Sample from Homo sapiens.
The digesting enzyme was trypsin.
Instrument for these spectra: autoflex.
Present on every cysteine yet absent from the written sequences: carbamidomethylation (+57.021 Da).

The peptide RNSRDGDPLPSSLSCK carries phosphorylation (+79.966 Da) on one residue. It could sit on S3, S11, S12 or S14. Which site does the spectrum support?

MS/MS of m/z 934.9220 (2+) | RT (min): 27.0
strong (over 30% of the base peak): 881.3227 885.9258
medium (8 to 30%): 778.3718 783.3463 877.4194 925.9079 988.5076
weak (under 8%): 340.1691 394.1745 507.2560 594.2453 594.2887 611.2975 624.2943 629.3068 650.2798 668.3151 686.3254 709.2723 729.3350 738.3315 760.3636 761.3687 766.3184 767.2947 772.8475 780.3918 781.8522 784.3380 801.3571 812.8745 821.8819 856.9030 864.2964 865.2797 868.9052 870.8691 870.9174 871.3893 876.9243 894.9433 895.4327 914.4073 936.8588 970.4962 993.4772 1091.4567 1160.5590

Site assignment: S3 (RNS[Phospho]RDGDPLPSSLSCK). Checked against y_7 at 778.3718, b_7 at 881.3227 and y_9 at 988.5076: S3 fits, no fit for S11. Evidence: y_7 at 778.3718, b_7 at 881.3227 and y_9 at 988.5076. Fits S3. Does not fit S12. The signal assigned to y_7 at 778.3718, b_7 at 881.3227 and y_9 at 988.5076 is compatible with S3 and not with S14.

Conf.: 0.99
Assignments: y_3 = 394.1745, y_4 = 507.2560, y_5 = 594.2887, y_7 = 778.3718, y_9 = 988.5076, y_11 = 1160.5590, b_4 = 594.2453, b_5 = 709.2723, b_7 = 881.3227, b_9 = 1091.4567, b_13²⁺ = 738.3315, b_14²⁺ = 781.8522, y_7-H2O = 760.3636, y_9-H2O = 970.4962, b_3-H3PO4 = 340.1691, b_5-H3PO4 = 611.2975, b_6-H3PO4 = 668.3151, b_7-H3PO4 = 783.3463, b_7-NH3 = 864.2964, b_9-H3PO4 = 993.4772, b_14-H2O²⁺ = 772.8475, b_15-H3PO4²⁺ = 812.8745, precursor-H3PO4²⁺ = 885.9258, precursor-H2O²⁺ = 925.9079